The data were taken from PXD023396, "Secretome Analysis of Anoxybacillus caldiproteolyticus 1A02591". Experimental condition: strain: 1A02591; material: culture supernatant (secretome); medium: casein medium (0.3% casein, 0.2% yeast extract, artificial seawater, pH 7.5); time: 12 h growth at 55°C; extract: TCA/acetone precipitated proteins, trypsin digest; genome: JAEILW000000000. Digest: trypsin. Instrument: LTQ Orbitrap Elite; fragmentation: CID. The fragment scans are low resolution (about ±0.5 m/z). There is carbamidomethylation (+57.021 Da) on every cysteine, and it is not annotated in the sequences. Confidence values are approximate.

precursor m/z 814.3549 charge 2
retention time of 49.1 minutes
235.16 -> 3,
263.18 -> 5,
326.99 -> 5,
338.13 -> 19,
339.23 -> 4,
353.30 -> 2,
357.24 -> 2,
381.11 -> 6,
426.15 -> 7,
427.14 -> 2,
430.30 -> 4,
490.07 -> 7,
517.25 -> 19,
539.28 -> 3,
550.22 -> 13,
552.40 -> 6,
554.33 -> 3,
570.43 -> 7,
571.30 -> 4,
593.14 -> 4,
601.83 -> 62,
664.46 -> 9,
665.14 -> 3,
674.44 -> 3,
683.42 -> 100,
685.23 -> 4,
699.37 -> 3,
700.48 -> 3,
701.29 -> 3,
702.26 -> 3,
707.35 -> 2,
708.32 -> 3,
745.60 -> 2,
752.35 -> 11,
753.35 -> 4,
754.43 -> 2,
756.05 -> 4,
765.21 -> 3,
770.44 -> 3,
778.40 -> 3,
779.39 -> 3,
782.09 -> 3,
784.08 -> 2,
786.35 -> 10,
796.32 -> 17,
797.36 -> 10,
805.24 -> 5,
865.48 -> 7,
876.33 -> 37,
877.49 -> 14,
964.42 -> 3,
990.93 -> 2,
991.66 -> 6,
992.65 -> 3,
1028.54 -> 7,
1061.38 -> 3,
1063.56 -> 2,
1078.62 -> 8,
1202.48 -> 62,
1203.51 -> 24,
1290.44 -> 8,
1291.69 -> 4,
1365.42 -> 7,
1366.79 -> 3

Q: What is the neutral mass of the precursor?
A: The expression (m/z − 1.00728) × 2 evaluates to 1626.695 Da.

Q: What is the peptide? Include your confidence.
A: VYYPNDPDNPDYR [99%]

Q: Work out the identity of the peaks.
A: 338.13 y2, 550.22 y4, 664.46 y5, 779.39 y6, 876.33 y7, 1202.48 y10, 601.83 y10^2+, 683.42 y11^2+, 263.18 b2, 426.15 b3, 752.35 b6, 964.42 b8, 1290.44 b11, 1061.38 b9-NH3, 235.16 a2, 427.14 b3 isotope, 753.35 b6 isotope, 877.49 y7 isotope, 1203.51 y10 isotope

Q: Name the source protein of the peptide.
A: L-methionine gamma-lyase (HNR31_001936, A0A7V9Z6Z0), residues 286 to 298.